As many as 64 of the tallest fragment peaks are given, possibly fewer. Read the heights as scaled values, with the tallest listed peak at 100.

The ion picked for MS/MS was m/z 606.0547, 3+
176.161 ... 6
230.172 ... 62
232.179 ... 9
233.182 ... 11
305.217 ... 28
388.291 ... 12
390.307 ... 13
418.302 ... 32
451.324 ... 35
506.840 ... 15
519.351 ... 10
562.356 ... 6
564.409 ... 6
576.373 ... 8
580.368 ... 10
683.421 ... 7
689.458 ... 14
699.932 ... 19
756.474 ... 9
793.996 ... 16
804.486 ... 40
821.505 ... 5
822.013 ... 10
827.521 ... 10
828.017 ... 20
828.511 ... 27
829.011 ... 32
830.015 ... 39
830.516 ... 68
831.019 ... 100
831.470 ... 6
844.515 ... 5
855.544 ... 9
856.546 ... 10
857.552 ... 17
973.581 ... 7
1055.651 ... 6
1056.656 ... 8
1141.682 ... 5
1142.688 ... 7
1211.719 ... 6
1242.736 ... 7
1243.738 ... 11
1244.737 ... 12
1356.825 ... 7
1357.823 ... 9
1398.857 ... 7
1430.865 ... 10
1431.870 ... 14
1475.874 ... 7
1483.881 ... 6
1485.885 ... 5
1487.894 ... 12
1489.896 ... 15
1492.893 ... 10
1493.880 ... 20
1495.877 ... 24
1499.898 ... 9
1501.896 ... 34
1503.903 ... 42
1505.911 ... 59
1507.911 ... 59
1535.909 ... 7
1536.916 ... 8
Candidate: [+304.2071]-LTGLDK[+304.2071]EK[+304.2071]
Assignment confidence: secure
Elemental formula: C63[13C]21H145N13[15N]6O23; Backbone bonds with an ion: 7 of 7; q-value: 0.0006; Precursor neutral mass: 1815.142 Da
Annotation: b5 (804.49), y1 (451.32), b1 (418.30), whole tag (305.22), y7^2 (699.93), y3^2 (506.84), b4 (689.46), a1 (390.31), y2 (580.37), b2 (519.35), b3 (576.37), y7 (1398.86), b7^2 (683.42), y2-18 (562.36)

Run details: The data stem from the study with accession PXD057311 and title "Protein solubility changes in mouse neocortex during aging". Sample species: Mus musculus. Conditions of this sample: run type: fraction series; material: neocortex; fraction: basic pH fraction 20. The peptides come from proteins digested with trypsin. Acquired on Orbitrap Exploris 480 with HCD.